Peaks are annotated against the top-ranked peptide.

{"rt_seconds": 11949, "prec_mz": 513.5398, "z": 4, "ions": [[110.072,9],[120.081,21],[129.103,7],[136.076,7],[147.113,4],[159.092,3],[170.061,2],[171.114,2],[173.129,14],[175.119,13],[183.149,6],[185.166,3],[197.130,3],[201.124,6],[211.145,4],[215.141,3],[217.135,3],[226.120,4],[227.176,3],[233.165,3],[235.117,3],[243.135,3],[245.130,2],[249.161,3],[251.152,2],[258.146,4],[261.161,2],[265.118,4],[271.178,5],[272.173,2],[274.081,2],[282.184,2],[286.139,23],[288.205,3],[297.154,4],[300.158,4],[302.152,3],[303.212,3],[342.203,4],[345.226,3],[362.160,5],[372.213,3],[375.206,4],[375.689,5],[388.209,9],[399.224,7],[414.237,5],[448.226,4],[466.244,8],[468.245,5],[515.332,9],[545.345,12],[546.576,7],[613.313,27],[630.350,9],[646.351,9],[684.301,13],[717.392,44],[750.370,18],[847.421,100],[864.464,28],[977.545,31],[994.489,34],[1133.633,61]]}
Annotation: [(175.119, "y(1) +R"), (303.212, "y(2) +K"), (545.345, "y(4) +EL"), (717.392, "y(6) +GD"), (864.464, "y(7) +F"), (977.545, "y(8) +L"), (1133.633, "y(10) +GV"), (201.124, "b(2) +TV"), (173.129, "a(2)"), (183.149, "int. PL-CO"), (197.130, "int. VP"), (211.145, "int. PL"), (215.141, "int. LE-CO"), (233.165, "int. LF-CO"), (243.135, "int. LE"), (251.152, "int. IH"), (261.161, "int. LF"), (468.245, "int. PLEQ"), (110.072, "imm. H"), (120.081, "imm. F")]
Rank 1: TVPLEQIHGVLFGDELKR, probability 90%
Chemical formula: C93H151N25O27; Calculated mass: 2050.1211 Da; Mass error: +4.4 ppm; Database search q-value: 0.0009; Precursor neutral mass: 2050.130 Da

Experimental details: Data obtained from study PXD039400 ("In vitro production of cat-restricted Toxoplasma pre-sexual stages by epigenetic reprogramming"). Species listed for the study: Homo sapiens and Toxoplasma gondii RH. Digest: trypsin. Mass spectrometer: Q Exactive HF.